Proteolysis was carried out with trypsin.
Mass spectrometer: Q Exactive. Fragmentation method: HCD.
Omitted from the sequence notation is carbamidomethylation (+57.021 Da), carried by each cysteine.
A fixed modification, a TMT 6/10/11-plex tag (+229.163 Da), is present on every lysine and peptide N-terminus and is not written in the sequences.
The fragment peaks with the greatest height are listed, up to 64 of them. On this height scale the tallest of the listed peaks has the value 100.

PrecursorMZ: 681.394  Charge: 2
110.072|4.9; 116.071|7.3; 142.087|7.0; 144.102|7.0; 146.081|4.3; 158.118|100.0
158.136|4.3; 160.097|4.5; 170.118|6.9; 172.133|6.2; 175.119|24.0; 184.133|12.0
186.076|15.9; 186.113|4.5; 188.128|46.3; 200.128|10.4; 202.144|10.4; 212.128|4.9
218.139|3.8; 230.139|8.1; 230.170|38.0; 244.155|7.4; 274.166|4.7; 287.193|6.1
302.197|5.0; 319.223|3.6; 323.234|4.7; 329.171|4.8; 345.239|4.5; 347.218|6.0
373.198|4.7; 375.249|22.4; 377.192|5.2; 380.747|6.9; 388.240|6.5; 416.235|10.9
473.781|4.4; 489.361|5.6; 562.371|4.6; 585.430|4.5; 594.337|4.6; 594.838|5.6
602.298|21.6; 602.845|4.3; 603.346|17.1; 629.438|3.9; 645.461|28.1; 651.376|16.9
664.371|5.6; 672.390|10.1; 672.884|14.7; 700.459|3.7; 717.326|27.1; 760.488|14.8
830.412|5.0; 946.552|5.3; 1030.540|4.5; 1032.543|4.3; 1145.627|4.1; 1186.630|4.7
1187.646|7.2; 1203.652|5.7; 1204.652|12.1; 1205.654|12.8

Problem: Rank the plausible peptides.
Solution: GEADDLKR
How sure: 0.99

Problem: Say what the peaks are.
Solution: 175.12 y1 | 230.17 whole tag | 287.19 b1 | 380.75 y4++ | 388.24 a2 | 416.24 b2 | 473.78 y6++ | 594.34 b7++ | 594.84 b7++ 13C | 602.30 b4 | 645.46 y3 | 672.39 prec-H2O++ | 672.88 prec-NH3++ | 717.33 b5 | 760.49 y4 | 830.41 b6 | 946.55 y6

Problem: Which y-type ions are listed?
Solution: y1, y3, y4 and y6.

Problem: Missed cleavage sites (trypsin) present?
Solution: The enzyme failed to cut after K7, giving a count of 1.

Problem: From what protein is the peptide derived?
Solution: Nidogen-2 (Nid2, O88322), residues 231 to 238; number of other genes with the same peptide: 1.